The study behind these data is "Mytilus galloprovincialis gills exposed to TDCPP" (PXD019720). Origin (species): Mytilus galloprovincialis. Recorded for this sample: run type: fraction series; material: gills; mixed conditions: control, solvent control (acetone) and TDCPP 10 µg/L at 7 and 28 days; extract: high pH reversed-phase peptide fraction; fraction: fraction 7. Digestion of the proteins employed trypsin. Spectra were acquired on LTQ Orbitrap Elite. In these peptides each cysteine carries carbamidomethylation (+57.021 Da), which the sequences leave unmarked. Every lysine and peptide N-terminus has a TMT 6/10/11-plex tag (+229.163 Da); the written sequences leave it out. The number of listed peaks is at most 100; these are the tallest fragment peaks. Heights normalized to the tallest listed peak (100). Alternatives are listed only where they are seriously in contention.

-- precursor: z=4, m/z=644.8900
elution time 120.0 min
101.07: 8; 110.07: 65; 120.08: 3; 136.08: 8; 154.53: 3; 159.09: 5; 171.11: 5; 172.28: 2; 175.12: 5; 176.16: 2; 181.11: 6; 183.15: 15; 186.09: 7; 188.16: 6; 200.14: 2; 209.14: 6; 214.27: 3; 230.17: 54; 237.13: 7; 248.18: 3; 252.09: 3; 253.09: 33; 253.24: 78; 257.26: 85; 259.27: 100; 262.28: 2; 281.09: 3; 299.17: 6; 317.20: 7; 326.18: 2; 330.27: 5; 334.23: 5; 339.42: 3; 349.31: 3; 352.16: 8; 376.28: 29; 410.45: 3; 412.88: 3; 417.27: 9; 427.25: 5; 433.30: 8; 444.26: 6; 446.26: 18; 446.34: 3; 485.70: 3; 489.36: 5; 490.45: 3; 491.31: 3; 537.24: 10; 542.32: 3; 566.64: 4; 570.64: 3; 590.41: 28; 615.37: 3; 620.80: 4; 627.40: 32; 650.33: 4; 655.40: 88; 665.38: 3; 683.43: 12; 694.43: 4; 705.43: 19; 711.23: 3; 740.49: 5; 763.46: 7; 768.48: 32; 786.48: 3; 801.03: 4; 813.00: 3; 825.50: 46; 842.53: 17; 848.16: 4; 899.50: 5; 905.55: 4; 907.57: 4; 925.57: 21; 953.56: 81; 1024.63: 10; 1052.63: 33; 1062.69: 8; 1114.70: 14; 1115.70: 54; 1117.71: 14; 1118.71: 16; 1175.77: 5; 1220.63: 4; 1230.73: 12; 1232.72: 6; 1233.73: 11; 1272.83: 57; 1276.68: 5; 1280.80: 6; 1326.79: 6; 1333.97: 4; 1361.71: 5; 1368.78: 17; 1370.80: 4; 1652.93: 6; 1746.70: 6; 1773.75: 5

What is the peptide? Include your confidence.
1. SQPILGQVHDPIKDTLK [99%]

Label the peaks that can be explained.
imm Q at 101.07; imm H at 110.07; intact tag at 230.17; internal-LGQ at 299.17; b1 at 317.20; internal-VHD at 352.16; y1 at 376.28; a2 at 417.27; b2-H2O at 427.25; y2 at 489.36; b3 at 542.32; y3 at 590.41; a4 at 627.40; b4 at 655.40; internal-DPIK at 683.43; y8++ at 694.43; y4 at 705.43; a5 at 740.49; b5 at 768.48; b6 at 825.50; a7 at 925.57; b7 at 953.56; a8 at 1024.63; b8 at 1052.63; y5 at 1062.69; y6 at 1175.77; y7 at 1272.83

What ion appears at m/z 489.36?
The peak at m/z 489.36 is the ion y2, which here means the last 2 residues (LK), charge 1+.